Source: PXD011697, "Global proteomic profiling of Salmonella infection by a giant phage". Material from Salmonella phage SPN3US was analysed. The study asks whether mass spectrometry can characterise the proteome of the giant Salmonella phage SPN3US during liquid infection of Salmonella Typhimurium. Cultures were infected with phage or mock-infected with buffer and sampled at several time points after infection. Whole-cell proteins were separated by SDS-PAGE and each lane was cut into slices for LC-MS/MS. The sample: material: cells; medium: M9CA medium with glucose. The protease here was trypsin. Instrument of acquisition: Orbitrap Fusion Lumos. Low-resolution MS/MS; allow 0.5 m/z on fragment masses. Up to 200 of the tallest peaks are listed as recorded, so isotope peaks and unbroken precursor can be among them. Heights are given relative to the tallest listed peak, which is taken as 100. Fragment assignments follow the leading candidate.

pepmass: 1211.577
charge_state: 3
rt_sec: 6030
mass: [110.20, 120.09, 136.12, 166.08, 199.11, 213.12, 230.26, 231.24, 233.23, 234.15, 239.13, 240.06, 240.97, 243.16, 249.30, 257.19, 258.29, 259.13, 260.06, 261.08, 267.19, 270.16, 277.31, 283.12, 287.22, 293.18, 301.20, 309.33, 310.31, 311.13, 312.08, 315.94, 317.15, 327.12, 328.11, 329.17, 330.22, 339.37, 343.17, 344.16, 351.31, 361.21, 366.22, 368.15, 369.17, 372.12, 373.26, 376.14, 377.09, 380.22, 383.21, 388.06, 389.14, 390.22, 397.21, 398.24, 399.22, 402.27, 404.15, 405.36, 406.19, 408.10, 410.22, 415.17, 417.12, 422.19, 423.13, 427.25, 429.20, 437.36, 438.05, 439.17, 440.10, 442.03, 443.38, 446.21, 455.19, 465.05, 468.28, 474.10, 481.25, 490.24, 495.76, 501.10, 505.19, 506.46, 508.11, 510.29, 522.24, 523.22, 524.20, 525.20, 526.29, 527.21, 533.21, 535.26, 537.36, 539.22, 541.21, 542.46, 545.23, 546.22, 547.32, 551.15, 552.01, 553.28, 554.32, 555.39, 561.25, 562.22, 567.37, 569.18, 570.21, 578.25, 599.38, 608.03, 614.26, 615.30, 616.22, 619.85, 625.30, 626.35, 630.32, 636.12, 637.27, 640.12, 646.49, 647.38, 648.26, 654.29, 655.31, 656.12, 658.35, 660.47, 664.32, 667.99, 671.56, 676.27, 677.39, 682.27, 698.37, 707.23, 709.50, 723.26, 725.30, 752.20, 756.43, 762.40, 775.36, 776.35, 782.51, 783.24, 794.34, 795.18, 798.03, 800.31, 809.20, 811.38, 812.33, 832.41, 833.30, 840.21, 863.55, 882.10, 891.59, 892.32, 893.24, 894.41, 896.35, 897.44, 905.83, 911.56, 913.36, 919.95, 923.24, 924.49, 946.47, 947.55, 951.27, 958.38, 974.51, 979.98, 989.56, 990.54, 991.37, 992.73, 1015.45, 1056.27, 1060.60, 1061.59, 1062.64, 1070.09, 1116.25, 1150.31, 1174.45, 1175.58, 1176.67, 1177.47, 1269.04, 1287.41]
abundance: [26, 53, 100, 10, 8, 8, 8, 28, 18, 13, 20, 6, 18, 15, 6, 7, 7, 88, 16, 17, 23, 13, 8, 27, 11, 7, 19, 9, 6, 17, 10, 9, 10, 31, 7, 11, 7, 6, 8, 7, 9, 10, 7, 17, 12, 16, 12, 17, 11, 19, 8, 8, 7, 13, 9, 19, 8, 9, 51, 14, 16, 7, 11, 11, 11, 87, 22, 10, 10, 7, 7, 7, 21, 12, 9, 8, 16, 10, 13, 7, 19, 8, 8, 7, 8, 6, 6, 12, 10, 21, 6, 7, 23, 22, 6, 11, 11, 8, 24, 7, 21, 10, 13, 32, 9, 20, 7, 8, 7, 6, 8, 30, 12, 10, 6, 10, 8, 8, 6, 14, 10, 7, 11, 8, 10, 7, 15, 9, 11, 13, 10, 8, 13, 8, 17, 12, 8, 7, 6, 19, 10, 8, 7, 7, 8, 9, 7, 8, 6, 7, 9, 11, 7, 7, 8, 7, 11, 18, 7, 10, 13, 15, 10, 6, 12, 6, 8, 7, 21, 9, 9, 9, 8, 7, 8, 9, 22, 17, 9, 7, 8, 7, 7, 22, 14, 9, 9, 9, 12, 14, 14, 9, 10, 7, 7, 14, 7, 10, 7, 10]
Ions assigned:
Imm-H: 110.20
Imm-F: 120.09
Imm-Y: 136.12
y1: 166.08
b2: 259.13
y3-H2O: 390.22
b3-H2O: 404.15
b3: 422.19
b3 iso1: 423.13
y4: 545.23
b4-H2O: 551.15
b4-H2O iso1: 552.01
b4: 569.18
b4 iso1: 570.21
b5-H2O: 664.32
b5: 682.27
y6: 775.36
b6: 811.38
b6 iso1: 812.33
y7: 832.41
y8: 946.47
y8 iso1: 947.55
What it could be:
* EEYFIEGTQPTQQAVHEVGTTIIDNGETHELF, very likely
Theoretical neutral mass: 3631.6955 Da | Cleavages seen: 10 of 31 | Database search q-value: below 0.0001 | Neutral mass: 3631.709 Da